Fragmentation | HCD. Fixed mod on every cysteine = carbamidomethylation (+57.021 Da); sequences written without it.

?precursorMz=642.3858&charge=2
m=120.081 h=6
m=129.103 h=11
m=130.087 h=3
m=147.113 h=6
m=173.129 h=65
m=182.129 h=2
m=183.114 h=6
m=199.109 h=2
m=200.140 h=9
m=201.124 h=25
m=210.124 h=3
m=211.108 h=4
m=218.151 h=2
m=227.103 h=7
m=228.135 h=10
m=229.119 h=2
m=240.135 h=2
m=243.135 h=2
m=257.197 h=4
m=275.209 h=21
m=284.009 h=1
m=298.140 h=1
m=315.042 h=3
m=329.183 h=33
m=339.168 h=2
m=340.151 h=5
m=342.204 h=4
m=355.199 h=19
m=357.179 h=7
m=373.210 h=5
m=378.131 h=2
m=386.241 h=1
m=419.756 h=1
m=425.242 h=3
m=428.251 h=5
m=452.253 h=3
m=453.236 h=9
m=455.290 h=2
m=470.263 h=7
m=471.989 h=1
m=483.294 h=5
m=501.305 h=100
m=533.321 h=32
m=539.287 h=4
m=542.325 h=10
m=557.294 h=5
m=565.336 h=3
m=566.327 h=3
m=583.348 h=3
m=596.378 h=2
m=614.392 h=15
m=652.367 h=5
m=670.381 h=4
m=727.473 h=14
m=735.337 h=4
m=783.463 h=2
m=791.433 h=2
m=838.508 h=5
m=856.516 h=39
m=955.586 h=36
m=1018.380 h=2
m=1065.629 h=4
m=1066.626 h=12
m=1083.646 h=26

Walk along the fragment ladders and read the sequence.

Precursor m/z 642.3858, charge 2+, neutral mass 1282.757 Da.

Start at 19.018 (water plus a proton) and follow the y series from the C-terminus:
y1 147.113: +128.095 = K
y2 275.209: +128.096 = K
y4 501.305: +226.096 = possibly E + P (order not shown)
y5 614.392: +113.087 = L/I
y6 727.473: +113.081 = L/I
y7 856.516: +129.043 = E
y8 955.586: +99.070 = V
y9 1083.646: +128.060 = Q
How far from the last y ion to MH+? 200.12 = possibly L/I + S, or T + V (order not shown)

b ions: N-terminus first, starting mass one proton (1.007):
b2 201.124: +200.117 = possibly L/I + S, or T + V (order not shown)
b3 329.183: +128.059 = Q
b4 428.251: +99.068 = V
b5 557.294: +129.043 = E
b6 670.381: +113.087 = L/I
b7 783.463: +113.082 = L/I

Result: (200.117 Da)QVELL(226.096 Da)KK, incomplete where a mass is shown. Any L could be I.

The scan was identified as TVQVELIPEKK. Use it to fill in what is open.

TV accounts for the 200.117 gap (calc. 200.116).
PE accounts for the 226.096 gap (calc. 226.095).
Peptide mass: 1282.750 Da (calculated).

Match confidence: very high, 99%
Ion assignments:
  129.103 y1-H2O+
  130.087 y1-NH3+
  147.113 y1+
  173.129 a2+
  183.114 b2-H2O+
  199.109 PE-CO internal
  200.140 VQ-CO internal
  201.124 b2+
  211.108 VE-H2O internal
  227.103 PE internal
  228.135 VQ internal
  229.119 VE internal
  243.135 EL internal
  257.197 y2-H2O+
  275.209 y2+
  329.183 b3+
  339.168 QVE-H2O internal
  342.204 VEL internal
  355.199 PEK internal
  357.179 QVE internal
  386.241 y3-H2O+
  419.756 y7-H2O++
  428.251 b4+
  455.290 VELI internal
  470.263 QVEL internal
  483.294 y4-H2O+
  501.305 y4+
  533.321 y9-H2O++
  539.287 b5-H2O+
  542.325 y9++
  557.294 b5+
  583.348 y10-NH3++
  596.378 y5-H2O+
  614.392 y5+
  652.367 b6-H2O+
  670.381 b6+
  727.473 y6+
  783.463 b7+
  838.508 y7-H2O+
  856.516 y7+
  955.586 y8+
  1065.629 y9-H2O+
  1066.626 y9-NH3+
  1083.646 y9+